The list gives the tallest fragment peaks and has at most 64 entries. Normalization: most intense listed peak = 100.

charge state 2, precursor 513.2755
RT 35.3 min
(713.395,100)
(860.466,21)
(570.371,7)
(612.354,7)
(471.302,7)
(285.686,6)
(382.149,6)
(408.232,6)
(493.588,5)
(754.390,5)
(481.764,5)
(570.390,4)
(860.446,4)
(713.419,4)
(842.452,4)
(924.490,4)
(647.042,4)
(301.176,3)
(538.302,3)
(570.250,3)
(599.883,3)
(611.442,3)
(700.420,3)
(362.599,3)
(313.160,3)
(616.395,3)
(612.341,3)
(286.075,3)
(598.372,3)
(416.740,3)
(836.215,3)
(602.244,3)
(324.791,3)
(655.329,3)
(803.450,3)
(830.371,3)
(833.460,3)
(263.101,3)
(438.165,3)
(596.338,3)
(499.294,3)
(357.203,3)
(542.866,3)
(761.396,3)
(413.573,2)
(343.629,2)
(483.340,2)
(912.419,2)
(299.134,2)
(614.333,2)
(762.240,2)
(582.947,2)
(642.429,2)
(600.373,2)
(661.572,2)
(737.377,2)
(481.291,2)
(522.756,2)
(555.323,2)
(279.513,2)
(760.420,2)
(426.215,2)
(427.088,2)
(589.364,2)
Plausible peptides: {"TGIRAVDFF": 0.99}
Formula: C48H72N12O13
Theoretical neutral mass: 1024.5342 Da
Error: +2.2 ppm
Share of listed intensity explained: 51%
From protein: SEC24 homolog C, COPII coat complex component (Sec24c, G3X972)
Residues: 761-769
Protein's organism: Mus musculus
Precursor neutral mass: 1024.536 Da
Annotation: 313.160 y2 | 754.390 y6 | 924.490 y8 | 499.294 b5 | 598.372 b6 | 713.395 b7 | 357.203 b7^2+ | 860.466 b8 | 481.291 b5-18 | 842.452 b8-18 | 471.302 a5 | 570.371 a6 | 263.101 internal DF

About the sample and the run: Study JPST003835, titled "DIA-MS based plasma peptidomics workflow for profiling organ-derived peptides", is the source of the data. The sample material stems from Mus musculus. Sample conditions: material: plasma; extract: endogenous peptide extract. These are peptides measured without any protease digest. Spectrometer: timsTOF HT.